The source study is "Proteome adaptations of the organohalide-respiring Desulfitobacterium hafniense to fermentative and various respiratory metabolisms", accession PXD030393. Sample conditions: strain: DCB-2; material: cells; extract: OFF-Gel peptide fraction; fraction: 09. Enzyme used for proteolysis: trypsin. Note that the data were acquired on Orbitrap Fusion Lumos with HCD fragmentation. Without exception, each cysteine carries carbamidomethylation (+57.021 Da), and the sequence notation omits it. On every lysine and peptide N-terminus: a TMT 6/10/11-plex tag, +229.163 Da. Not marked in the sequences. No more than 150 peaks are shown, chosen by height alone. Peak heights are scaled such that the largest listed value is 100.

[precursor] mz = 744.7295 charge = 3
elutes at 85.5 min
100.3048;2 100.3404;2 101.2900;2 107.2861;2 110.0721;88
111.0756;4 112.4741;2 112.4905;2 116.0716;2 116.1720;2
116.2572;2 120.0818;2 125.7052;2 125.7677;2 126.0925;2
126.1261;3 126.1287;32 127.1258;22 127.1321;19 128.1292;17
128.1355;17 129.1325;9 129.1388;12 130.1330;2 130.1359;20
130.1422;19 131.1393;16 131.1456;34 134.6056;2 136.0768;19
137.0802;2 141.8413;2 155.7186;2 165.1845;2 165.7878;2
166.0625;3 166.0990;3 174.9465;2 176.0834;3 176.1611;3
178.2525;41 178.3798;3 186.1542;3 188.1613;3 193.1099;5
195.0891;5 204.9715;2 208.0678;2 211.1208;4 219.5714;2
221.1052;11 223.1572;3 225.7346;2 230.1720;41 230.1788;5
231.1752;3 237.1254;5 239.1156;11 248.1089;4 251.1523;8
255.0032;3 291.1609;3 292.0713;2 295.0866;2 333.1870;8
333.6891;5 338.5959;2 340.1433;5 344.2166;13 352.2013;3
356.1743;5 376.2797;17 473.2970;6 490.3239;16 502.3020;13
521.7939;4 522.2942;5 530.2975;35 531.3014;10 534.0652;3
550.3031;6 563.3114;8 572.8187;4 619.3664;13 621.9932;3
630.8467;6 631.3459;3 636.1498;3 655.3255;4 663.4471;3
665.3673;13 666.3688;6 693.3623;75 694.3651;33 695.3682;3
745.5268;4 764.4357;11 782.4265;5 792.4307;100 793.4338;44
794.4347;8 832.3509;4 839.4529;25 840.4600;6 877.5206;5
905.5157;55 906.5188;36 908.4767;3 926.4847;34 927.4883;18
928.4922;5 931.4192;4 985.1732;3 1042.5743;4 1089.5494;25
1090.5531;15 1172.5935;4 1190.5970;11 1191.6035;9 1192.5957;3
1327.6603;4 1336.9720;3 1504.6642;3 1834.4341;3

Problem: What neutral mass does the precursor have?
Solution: Mass (neutral) 2231.167 Da, computed as (m/z − 1.00728) × 3.

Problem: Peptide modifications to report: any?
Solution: None to report.

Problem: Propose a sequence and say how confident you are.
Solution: NWYVIHTYSGYENK (prob. 0.99)

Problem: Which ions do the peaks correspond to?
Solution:
792.4307	b4
110.0721	imm. H
693.3623	b3
905.5157	b5
793.4338	b4 iso1
230.1720	intact tag
906.5188	b5 iso1
530.2975	b2
926.4847	y6
131.1456	reporter
694.3651	b3 iso1
126.1287	reporter
1089.5494	y7
839.4529	y5
127.1258	reporter
130.1359	reporter
127.1321	reporter
130.1422	reporter
136.0768	imm. Y
927.4883	y6 iso1
376.2797	y1
128.1292	reporter
128.1355	reporter
490.3239	y2
131.1393	reporter
1090.5531	y7 iso1
619.3664	y3
344.2166	b1
665.3673	a3
502.3020	a2
129.1388	reporter
239.1156	HT internal
764.4357	a4
221.1052	HT-H2O internal
1190.5970	y8
531.3014	b2 iso1
129.1325	reporter
1191.6035	y8 iso1
251.1523	IH internal
563.3114	b7-H2O²⁺
794.4347	b4 iso2
666.3688	a3 iso1
473.2970	y2-NH3
840.4600	y5 iso1
877.5206	a5
928.4922	y6 iso2
522.2942	b6²⁺ iso1
782.4265	y4
1042.5743	b6
521.7939	b6²⁺
111.0756	imm. H iso1
1327.6603	y9
1172.5935	y8-H2O
655.3255	y9-H2O²⁺
211.1208	HT-CO internal
695.3682	b3 iso2
231.1752	intact tag iso1
908.4767	y6-H2O
223.1572	IH-CO internal
126.1261	reporter
352.2013	IHT internal
130.1330	reporter
137.0802	imm. Y iso1

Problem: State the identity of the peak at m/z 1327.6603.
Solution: Peak at m/z 1327.6603, assigned y9: the last 9 residues (HTYSGYENK), charge 1+.